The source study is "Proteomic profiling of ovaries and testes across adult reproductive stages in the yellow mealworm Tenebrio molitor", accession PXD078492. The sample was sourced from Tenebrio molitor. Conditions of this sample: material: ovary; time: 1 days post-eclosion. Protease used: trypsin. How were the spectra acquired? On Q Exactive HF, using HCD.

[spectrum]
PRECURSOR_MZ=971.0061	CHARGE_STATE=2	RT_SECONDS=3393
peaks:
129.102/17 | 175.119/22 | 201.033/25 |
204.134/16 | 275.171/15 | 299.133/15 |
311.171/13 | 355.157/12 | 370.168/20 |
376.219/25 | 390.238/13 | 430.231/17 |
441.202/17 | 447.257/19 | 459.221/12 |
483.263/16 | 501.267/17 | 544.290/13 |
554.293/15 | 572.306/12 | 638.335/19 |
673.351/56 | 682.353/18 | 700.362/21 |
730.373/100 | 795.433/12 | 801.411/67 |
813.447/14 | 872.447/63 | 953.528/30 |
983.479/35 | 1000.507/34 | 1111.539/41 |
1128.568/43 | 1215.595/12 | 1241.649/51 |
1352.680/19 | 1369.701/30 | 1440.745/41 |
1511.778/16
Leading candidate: not identified
Neutral mass: 1939.998 Da